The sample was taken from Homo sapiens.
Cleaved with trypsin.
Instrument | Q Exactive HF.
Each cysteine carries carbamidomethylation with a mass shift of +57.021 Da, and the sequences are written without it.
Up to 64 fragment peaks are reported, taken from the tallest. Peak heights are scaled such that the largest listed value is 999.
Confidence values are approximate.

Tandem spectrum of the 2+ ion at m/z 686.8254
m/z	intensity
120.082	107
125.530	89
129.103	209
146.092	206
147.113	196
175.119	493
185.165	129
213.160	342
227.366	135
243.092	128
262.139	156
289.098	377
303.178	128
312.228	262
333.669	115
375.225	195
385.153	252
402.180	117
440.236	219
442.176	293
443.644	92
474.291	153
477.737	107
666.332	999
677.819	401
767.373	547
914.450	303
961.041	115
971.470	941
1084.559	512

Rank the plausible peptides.
QCLGFTPEHQR
Confidence: 99%

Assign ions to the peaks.
* 120.082 = immonium F
* 175.119 = y1
* 289.098 = b2
* 303.178 = y2
* 333.669 = y5++
* 385.153 = b3-NH3
* 402.180 = b3
* 440.236 = y3
* 442.176 = b4-NH3
* 666.332 = y5
* 677.819 = precursor-H2O++
* 767.373 = y6
* 914.450 = y7
* 971.470 = y8
* 1084.559 = y9

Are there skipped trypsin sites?
No missed sites.

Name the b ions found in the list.
b2 and b3.